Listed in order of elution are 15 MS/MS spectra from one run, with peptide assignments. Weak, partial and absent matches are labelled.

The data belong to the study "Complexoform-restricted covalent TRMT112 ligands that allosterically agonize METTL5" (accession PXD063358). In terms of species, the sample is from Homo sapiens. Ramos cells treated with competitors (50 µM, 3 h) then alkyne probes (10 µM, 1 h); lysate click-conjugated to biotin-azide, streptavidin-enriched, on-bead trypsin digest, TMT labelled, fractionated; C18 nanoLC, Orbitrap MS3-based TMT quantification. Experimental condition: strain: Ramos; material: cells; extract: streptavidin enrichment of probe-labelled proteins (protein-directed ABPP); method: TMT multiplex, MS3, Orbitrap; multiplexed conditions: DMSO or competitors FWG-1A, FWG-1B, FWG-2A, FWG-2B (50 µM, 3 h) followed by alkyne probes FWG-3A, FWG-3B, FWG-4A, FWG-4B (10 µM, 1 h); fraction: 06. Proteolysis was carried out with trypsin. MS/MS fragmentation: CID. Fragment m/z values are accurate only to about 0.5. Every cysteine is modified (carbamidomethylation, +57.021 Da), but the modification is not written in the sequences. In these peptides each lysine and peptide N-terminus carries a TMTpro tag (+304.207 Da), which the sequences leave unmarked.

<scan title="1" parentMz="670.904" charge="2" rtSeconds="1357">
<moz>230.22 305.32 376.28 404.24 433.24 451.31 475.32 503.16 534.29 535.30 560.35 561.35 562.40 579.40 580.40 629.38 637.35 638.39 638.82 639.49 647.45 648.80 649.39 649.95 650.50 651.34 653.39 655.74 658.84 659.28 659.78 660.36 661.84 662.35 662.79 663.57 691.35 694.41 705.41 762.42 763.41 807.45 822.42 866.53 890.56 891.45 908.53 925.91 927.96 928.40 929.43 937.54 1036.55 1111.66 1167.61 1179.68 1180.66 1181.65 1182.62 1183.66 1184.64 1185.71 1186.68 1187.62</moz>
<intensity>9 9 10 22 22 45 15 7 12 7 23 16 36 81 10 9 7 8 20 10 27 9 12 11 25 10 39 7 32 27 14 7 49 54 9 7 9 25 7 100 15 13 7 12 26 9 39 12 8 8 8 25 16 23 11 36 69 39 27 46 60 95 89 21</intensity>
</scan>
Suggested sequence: VASEAQK (0.80)
Precursor neutral mass: 1339.793 Da
Fragment assignments: 376.28 a1; 404.24 b1; 433.24 y1-H2O; 451.31 y1; 475.32 b2; 534.29 a3; 562.40 b3; 579.40 y2; 580.40 y2 isotope; 650.50 y3; 651.34 y3 isotope; 662.35 precursor-H2O 2+; 691.35 b4; 762.42 b5; 763.41 b5 isotope; 866.53 y5; 890.56 b6; 891.45 b6 isotope; 937.54 y6

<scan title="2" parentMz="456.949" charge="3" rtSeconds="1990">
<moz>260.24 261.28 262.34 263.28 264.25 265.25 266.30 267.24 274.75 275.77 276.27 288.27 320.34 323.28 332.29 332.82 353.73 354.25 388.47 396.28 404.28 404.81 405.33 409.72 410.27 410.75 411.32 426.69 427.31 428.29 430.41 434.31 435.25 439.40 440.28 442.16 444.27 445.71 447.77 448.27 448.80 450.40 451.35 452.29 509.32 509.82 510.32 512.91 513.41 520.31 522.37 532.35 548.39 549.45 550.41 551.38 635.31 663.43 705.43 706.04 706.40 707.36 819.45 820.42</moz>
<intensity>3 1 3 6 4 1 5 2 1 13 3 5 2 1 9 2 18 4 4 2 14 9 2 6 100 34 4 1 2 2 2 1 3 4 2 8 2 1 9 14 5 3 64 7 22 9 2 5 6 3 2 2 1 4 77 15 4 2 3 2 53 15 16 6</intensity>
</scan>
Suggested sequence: NESALVK (0.70)
Precursor neutral mass: 1367.825 Da
Fragment assignments: 275.77 y2 2+; 332.29 y3 2+; 353.73 b4 2+; 410.27 b5 2+; 451.35 y1; 452.29 y1 isotope; 520.31 a2; 550.41 y2; 551.38 y2 isotope; 635.31 b3; 706.40 b4; 707.36 b4 isotope; 819.45 b5; 820.42 b5 isotope

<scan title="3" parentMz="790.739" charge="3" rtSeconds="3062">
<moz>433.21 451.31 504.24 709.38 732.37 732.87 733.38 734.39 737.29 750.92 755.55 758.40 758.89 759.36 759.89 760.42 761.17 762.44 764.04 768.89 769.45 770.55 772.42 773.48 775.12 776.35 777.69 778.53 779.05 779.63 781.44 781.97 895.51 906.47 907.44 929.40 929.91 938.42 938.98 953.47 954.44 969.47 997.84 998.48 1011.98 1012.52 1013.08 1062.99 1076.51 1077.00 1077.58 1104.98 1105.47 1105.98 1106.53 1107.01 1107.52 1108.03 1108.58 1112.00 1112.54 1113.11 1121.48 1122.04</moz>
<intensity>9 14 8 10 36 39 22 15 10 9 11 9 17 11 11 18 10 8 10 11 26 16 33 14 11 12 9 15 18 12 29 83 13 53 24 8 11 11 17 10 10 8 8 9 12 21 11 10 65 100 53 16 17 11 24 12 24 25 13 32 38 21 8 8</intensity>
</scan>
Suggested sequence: not identified
Precursor neutral mass: 2369.195 Da

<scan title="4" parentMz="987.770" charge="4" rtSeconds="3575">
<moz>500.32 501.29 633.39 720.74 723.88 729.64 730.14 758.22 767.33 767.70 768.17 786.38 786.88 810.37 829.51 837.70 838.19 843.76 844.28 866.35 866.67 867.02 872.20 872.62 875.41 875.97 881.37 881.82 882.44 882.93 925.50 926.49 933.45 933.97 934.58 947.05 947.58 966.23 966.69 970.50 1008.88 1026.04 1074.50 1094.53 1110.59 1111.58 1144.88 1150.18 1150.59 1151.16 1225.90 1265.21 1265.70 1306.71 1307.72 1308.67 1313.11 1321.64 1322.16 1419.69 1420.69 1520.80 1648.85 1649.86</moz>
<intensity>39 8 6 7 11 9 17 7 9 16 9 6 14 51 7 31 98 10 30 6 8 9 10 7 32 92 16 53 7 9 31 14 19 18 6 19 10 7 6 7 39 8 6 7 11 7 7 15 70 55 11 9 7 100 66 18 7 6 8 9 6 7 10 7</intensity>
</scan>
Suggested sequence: EGAAPGAARPTAPNAQTPSHLGATLPVGQPVGGDPEVR (0.90)
Modified residues: only the fixed ones; Calculated monoisotopic mass: 3947.0574 Da; Share of listed intensity explained: 49%; Precursor neutral mass: 3947.051 Da
Fragment assignments: 500.32 y4; 501.29 y4 isotope; 633.39 b4; 767.70 b21 3+; 810.37 b23 3+; 881.82 b25 3+ or y18 2+; 925.50 y9; 926.49 y9 isotope; 933.45 b17 2+; 947.05 b27 3+; 1008.88 b29 3+; 1110.59 y11; 1111.58 y11 isotope; 1150.59 b21 2+ or b34 3+; 1225.90 b36 3+; 1265.21 b24 2+; 1306.71 y13; 1307.72 y13 isotope; 1321.64 b25 2+; 1419.69 y14; 1420.69 y14 isotope; 1520.80 y15; 1648.85 y17; 1649.86 y17 isotope

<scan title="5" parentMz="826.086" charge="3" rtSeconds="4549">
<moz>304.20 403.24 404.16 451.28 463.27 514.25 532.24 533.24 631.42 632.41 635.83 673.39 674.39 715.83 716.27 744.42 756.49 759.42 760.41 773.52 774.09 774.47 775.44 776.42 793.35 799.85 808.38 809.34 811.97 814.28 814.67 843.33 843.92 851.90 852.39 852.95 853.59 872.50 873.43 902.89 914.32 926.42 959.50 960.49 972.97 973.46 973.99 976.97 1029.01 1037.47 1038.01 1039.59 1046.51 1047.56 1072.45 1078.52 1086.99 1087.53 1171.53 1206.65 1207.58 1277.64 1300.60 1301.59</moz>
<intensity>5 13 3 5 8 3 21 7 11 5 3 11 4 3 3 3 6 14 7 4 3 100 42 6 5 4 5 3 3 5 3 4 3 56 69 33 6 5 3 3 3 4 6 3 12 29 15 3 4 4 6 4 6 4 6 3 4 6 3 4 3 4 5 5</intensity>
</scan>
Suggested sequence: GTPLTPPACACSSLQVEVER (0.99)
Modified residues: only the fixed ones; Calculated monoisotopic mass: 2475.2422 Da; Share of listed intensity explained: 64%; Precursor neutral mass: 2475.236 Da
Fragment assignments: 304.20 y2; 403.24 y3; 404.16 y3 isotope; 463.27 b2; 514.25 y4-H2O; 532.24 y4; 533.24 y4 isotope; 631.42 y5; 632.41 y5 isotope; 635.83 b10 2+; 673.39 b4; 674.39 b4 isotope; 715.83 b11 2+; 756.49 b5-H2O; 759.42 y6; 760.41 y6 isotope; 774.47 b5; 775.44 b5 isotope; 852.39 y15 2+; 872.50 y7; 873.43 y7 isotope; 959.50 y8; 960.49 y8 isotope; 973.46 b16 2+; 1037.47 b17 2+; 1039.59 b8; 1046.51 y9; 1047.56 y9 isotope; 1206.65 y10; 1207.58 y10 isotope; 1277.64 y11

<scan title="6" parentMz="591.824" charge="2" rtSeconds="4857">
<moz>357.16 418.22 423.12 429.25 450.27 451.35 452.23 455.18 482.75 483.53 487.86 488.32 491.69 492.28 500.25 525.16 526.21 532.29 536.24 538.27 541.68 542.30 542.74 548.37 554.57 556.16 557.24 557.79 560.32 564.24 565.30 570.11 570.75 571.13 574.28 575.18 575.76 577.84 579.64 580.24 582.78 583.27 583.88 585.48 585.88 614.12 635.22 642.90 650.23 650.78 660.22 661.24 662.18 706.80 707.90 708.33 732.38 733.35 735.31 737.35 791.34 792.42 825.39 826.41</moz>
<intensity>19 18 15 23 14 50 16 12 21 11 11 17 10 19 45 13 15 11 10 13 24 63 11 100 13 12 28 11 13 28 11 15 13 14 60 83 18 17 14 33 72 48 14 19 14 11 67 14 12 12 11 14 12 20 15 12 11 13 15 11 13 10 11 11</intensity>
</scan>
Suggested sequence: none found
Precursor neutral mass: 1181.633 Da

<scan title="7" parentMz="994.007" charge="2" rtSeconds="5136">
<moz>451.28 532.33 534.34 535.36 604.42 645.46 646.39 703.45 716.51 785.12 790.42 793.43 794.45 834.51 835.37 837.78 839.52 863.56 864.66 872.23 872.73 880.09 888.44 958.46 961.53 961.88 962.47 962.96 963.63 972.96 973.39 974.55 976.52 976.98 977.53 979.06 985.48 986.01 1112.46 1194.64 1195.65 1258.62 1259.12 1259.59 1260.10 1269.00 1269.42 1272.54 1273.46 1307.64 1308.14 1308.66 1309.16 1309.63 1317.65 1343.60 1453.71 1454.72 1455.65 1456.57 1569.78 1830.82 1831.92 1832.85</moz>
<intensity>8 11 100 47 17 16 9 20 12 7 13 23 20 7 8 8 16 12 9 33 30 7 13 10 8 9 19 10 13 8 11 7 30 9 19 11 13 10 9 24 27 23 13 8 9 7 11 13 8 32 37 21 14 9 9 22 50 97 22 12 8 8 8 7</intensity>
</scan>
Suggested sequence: NLIAFSEDGSDPYVR (0.80)
Precursor neutral mass: 1985.999 Da
Fragment assignments: 532.33 b2; 534.34 y4; 535.36 y4 isotope; 645.46 b3; 646.39 b3 isotope; 716.51 b4; 785.12 y14 2+; 793.43 y7; 863.56 b5; 1194.64 b8; 1453.71 b11; 1455.65 y13; 1456.57 y13 isotope

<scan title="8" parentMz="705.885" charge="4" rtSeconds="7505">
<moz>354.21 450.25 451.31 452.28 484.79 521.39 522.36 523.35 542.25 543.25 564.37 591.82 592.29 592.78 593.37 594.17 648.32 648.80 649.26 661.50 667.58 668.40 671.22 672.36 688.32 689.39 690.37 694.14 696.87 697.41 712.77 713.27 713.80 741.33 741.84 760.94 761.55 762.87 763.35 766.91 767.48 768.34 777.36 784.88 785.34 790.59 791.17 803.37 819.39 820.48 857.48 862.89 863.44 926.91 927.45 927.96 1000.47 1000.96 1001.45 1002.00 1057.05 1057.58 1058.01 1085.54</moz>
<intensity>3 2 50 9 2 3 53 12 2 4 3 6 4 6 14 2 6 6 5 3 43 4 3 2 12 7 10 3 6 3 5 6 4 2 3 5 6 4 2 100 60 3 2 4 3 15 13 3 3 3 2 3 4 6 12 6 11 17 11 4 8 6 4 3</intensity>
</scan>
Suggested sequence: unidentified
Precursor neutral mass: 2819.511 Da

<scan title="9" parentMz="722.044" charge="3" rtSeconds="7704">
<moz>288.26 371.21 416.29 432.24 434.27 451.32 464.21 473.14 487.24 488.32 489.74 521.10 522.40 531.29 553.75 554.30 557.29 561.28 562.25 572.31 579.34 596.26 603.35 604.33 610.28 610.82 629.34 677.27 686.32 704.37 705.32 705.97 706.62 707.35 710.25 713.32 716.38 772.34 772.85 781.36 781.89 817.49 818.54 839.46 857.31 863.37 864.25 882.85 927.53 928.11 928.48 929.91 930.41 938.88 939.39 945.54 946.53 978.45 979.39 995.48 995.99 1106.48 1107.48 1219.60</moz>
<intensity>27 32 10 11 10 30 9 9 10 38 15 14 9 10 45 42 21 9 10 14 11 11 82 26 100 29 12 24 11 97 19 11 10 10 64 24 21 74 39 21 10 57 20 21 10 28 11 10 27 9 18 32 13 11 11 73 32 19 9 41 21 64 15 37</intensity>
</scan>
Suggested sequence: EQDWDQIQTIDSLLR (0.99)
Modified residues: only the fixed ones; Calculated monoisotopic mass: 2163.1133 Da; Share of listed intensity explained: 55%; Precursor neutral mass: 2163.110 Da
Fragment assignments: 288.26 y2; 434.27 b1; 473.14 y8 2+; 488.32 y4; 562.25 b2; 603.35 y5; 604.33 y5 isotope; 610.28 b7 2+; 677.27 b3; 716.38 y6; 772.34 b10-H2O 2+; 781.36 b10 2+; 817.49 y7; 818.54 y7 isotope; 863.37 b4; 864.25 b4 isotope; 927.53 y8-H2O; 929.91 b13-H2O 2+; 938.88 b13 2+; 945.54 y8; 946.53 y8 isotope; 978.45 b5; 979.39 b5 isotope; 995.48 b14 2+; 1106.48 b6; 1107.48 b6 isotope; 1219.60 b7

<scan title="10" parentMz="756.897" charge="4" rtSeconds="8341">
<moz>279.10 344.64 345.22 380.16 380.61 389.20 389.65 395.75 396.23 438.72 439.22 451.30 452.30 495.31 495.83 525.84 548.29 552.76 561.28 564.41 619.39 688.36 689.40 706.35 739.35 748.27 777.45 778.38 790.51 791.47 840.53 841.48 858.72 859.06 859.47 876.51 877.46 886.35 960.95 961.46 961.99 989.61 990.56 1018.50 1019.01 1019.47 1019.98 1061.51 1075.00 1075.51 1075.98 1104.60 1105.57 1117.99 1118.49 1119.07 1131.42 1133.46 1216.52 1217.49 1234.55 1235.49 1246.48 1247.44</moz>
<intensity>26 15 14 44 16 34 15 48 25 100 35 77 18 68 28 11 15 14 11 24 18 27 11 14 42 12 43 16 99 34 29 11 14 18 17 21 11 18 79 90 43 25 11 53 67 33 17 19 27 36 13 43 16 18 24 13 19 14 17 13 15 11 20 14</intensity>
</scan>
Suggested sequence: TAAASAVLDPEEEWEAM(ox)LPELK (0.99)
Modified residues: oxidation on M17; Calculated monoisotopic mass: 3023.5659 Da; Share of listed intensity explained: 44%; Precursor neutral mass: 3023.559 Da
Fragment assignments: 395.75 y4 2+; 451.30 y1; 452.30 y1 isotope; 525.84 y6 2+; 548.29 b3; 564.41 y2; 619.39 b4; 688.36 b5-H2O; 689.40 b5-H2O isotope; 706.35 b5; 777.45 b6; 778.38 b6 isotope; 790.51 y4; 791.47 y4 isotope; 876.51 b7; 877.46 b7 isotope; 961.46 y13 2+; 989.61 b8; 990.56 b8 isotope; 1018.50 y14 2+; 1061.51 b17 2+; 1075.51 y15 2+; 1104.60 b9; 1105.57 b9 isotope; 1118.49 b18 2+

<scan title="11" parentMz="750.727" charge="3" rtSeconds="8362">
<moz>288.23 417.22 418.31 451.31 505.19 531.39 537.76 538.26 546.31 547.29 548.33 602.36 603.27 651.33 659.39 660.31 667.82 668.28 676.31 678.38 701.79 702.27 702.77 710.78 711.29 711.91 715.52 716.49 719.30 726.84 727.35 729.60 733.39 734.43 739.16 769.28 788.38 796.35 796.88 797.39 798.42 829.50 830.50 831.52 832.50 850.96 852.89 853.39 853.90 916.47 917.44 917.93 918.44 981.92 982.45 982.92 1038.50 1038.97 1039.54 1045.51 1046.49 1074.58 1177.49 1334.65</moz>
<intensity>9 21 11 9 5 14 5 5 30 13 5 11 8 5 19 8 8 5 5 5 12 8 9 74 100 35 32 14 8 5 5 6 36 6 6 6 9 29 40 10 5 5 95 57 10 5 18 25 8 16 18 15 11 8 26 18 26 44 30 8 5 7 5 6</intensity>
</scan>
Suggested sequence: LLALDPM(ox)MEQEIEEIR (0.90); else LLALDPMM(ox)EQEIEEIR (0.05)
Too few site-determining ions to place the modification firmly.
Modified residues: oxidation on M7; Calculated monoisotopic mass: 2249.1608 Da; Share of listed intensity explained: 57%; Precursor neutral mass: 2249.159 Da
Fragment assignments, taking the likeliest candidate: 288.23 y2; 417.22 y3; 531.39 b2; 546.31 y4; 547.29 y4 isotope; 602.36 b3; 659.39 y5; 660.31 y5 isotope; 667.82 b9 2+; 701.79 y11-H2O 2+; 711.29 y11 2+; 715.52 b4; 716.49 b4 isotope; 788.38 y6; 796.88 b11 2+; 830.50 b5; 831.52 b5 isotope; 853.39 b12 2+; 916.47 y7; 917.93 b13 2+; 982.45 b14 2+; 1038.97 b15 2+; 1045.51 y8; 1046.49 y8 isotope; 1074.58 b7; 1334.65 b9

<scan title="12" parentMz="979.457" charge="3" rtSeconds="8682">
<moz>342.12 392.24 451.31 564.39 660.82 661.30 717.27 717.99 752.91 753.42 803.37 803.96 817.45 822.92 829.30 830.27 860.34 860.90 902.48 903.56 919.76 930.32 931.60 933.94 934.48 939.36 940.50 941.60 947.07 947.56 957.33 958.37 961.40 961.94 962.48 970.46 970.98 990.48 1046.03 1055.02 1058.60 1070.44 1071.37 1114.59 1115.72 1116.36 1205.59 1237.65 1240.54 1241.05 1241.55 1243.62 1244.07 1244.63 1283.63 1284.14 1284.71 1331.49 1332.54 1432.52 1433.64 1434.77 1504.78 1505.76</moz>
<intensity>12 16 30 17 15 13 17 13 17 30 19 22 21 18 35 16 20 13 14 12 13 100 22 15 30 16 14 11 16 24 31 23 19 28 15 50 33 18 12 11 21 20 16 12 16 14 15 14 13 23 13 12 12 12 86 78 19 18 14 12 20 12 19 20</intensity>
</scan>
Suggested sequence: SPQSLLQDM(ox)LATGGFLQGDEADCY (0.90)
Modified residues: oxidation on M9; Calculated monoisotopic mass: 2935.3540 Da; Share of listed intensity explained: 34%; Precursor neutral mass: 2935.349 Da
Fragment assignments: 342.12 y2; 392.24 b1; 803.37 b12 2+; 817.45 b5; 822.92 b13-H2O 2+; 829.30 y7; 830.27 y7 isotope; 860.34 b14 2+; 934.48 b15 2+; 957.33 y8; 958.37 y8 isotope; 990.48 b16 2+; 1055.02 b17 2+; 1058.60 b7; 1070.44 y9; 1071.37 y9 isotope; 1205.59 b20 2+; 1240.54 b21 2+; 1331.49 y12; 1332.54 y12 isotope; 1432.52 y13; 1433.64 b10; 1434.77 b10 isotope; 1504.78 b11; 1505.76 b11 isotope

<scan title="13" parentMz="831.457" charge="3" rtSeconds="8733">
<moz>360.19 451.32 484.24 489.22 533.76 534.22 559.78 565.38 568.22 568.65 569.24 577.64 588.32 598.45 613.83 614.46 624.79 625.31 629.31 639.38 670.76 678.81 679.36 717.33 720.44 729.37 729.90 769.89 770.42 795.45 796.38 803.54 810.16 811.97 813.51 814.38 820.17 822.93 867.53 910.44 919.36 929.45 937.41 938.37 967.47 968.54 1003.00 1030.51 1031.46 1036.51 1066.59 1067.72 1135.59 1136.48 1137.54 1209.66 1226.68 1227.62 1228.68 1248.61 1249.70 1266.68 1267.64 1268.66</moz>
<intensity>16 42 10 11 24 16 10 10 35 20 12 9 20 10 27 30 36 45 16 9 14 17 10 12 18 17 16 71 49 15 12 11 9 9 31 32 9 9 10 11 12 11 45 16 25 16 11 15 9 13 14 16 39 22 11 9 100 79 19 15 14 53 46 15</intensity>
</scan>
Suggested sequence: unidentified
Precursor neutral mass: 2491.349 Da

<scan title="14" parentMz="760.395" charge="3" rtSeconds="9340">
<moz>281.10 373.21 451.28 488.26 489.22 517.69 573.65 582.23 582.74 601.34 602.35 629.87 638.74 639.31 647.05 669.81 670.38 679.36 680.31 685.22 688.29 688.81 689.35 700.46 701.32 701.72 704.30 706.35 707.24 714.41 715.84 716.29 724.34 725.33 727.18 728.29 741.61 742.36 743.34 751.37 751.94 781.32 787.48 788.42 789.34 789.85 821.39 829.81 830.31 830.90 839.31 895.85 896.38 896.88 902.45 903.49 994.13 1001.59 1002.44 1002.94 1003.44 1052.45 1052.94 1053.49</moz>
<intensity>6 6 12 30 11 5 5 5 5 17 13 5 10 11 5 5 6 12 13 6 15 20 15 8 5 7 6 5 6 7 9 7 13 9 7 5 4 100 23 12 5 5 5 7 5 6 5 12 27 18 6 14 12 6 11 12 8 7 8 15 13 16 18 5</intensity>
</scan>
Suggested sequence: unknown
Precursor neutral mass: 2278.163 Da

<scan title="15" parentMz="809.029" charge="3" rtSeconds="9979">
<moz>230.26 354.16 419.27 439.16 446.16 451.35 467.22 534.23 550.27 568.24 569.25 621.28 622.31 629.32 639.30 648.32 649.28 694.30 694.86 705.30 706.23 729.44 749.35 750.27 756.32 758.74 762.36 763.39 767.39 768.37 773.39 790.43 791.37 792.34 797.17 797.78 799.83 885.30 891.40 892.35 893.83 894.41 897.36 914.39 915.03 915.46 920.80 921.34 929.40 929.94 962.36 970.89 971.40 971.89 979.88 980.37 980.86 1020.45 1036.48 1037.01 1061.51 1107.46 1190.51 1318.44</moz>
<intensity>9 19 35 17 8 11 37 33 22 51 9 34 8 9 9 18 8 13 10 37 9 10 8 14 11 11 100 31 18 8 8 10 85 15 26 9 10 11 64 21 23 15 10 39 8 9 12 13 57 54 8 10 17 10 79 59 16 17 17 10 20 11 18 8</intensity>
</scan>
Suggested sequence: none found
Precursor neutral mass: 2424.065 Da